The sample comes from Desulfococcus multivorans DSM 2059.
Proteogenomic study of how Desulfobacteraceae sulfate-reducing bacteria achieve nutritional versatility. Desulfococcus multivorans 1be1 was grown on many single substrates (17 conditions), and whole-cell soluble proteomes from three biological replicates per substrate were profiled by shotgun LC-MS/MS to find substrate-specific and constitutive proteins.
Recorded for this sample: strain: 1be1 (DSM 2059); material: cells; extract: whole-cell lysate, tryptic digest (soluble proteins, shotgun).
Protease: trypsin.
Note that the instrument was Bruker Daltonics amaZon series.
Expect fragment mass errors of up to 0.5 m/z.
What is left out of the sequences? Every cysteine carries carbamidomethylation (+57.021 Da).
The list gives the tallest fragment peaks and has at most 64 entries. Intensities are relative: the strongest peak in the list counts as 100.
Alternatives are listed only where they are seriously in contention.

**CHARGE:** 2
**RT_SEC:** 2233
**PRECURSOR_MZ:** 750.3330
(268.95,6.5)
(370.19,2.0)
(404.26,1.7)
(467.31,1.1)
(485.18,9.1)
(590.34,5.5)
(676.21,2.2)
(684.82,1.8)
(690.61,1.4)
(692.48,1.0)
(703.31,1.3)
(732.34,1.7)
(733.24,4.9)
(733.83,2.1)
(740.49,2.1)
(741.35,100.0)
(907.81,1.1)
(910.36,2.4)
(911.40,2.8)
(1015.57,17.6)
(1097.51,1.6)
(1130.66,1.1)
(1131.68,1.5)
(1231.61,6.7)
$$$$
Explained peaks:
268.95: b2
370.19: b3
404.26: y4
485.18: b4
590.34: y6
741.35: p-H2O++
910.36: b8
1015.57: y10
1231.61: y12
Candidate: MHTDPNTIGEAGTR (prob. 0.99)
Modifications: none
Formula: C60H98N20O23S
Precursor error: -21.3 ppm
Matched intensity: 85%
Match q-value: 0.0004
Protein: histidine kinase (dsmv_3178, S7TES1)
Location: 1-14
Taxon: Desulfococcus multivorans
Precursor neutral mass: 1498.651 Da